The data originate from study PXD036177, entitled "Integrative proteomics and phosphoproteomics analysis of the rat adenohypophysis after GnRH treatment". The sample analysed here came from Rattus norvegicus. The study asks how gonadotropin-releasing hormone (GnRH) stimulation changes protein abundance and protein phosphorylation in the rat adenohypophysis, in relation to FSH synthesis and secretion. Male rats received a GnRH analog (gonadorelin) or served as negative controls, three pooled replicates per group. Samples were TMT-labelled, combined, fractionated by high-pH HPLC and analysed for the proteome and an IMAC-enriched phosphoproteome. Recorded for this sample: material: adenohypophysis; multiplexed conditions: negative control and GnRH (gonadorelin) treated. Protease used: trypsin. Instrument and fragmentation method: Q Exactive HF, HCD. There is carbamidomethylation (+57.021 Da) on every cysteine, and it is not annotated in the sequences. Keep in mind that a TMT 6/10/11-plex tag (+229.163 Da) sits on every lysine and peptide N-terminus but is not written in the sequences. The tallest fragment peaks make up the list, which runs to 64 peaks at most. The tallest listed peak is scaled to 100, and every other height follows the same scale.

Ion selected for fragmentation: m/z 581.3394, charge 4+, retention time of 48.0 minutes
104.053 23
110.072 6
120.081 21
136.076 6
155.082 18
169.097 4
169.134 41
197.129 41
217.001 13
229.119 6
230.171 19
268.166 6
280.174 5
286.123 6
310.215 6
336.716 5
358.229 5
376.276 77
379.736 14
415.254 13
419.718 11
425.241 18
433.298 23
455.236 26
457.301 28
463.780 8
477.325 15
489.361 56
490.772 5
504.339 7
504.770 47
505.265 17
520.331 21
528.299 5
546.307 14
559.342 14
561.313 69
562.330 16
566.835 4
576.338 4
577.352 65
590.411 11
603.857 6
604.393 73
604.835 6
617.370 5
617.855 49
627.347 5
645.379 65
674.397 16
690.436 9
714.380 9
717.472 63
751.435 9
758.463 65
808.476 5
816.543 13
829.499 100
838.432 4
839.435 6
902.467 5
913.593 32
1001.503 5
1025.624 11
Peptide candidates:
#1 VGEGEHAVLLLPGMLGSGK | 0.99
Elemental formula: C98[13C]8H178N24[15N]2O29S; Monoisotopic mass: 2321.3183 Da; Explained intensity: 37%; Organism: Rattus norvegicus
Identified fragments:
* 376.276 = y1
* 561.313 = b9 2+
* 577.352 = y4
* 617.855 = b10 2+
* 504.770 = b8 2+
* 455.236 = b7 2+
* 104.053 = M immonium
* 433.298 = y2
* 520.331 = y3
* 230.171 = intact tag
* 674.397 = b11 2+
* 559.342 = y4-H2O
* 419.718 = b6 2+
* 751.435 = b13 2+
* 690.436 = y5
* 268.166 = int(LPG)
* 110.072 = H immonium
* 286.123 = int(PGM)
* 280.174 = y4-H2O 2+
* 336.716 = y5-H2O 2+
* 838.432 = b6
Another precursor seems to contribute: QSTVLAPVIDLK, 3+, precursor 581.37. Ions: y2 489.361, b3 546.307, b4 645.379, y4 717.472, b5 758.463, y5 816.543, b6 829.499, y6 913.593, b8 1025.624